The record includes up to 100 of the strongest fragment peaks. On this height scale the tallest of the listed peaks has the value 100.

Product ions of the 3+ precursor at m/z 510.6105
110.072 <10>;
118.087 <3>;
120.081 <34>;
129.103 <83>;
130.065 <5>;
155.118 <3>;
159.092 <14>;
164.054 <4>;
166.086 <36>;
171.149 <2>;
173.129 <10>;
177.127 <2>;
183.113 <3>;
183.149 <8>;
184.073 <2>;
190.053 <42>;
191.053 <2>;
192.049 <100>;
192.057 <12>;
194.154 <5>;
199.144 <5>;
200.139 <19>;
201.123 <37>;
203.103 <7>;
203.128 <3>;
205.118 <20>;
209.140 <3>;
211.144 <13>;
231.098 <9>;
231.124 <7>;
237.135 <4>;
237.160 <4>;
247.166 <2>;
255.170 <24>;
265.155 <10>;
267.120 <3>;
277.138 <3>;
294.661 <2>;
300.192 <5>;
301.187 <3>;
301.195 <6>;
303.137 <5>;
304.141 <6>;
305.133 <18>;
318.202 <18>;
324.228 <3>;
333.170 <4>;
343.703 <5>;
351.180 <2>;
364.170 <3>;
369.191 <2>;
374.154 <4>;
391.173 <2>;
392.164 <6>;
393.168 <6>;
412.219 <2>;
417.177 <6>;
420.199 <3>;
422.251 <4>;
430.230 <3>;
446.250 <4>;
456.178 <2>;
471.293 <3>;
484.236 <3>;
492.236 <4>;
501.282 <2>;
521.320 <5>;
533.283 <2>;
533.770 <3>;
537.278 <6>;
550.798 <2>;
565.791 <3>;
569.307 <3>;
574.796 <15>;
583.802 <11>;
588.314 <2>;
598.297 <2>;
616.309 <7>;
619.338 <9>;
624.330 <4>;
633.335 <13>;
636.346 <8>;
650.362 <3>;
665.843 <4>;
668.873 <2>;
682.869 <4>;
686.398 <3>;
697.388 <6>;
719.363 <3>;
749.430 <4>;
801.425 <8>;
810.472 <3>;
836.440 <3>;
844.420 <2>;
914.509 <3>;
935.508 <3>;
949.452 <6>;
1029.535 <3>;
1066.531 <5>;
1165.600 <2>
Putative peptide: AKTEWLDGKHVVF
Probability: 99%
Modified residues: none | Calculated monoisotopic mass: 1528.8038 Da | Precursor mass error: +3.8 ppm | Bond coverage: 10 of 12 | Protein: Peptidyl-prolyl cis-trans isomerase A (Ppia, P17742) | Protein's organism: Mus musculus | Neutral mass: 1528.810 Da
Fragment matches:
immonium H	110.072
immonium F	120.081
immonium W	159.092
y1	166.086
b2-17	183.113
b2	200.139
y2	265.155
b3	301.187
y6(2+)	343.703
b4-18	412.219
int(TEW)	417.177
int(GKHV)	422.251
b4	430.230
y4	501.282
y9(2+)	550.798
b10-18(2+)	574.796
b10(2+)	583.802
a5	588.314
b5-18	598.297
b5	616.309
b11-18(2+)	624.330
b11(2+)	633.335
y11(2+)	665.843
b12(2+)	682.869
y6	686.398
y7	801.425
b7	844.420
y8	914.509
b9	1029.535

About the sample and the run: The sample was sourced from Mus musculus. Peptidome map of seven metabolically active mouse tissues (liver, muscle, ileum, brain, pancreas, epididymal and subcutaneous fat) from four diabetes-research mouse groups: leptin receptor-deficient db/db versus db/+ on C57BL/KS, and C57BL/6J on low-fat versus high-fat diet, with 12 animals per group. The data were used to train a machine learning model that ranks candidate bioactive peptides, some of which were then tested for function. No protease was used to prepare these peptides. The data were collected using HCD fragmentation.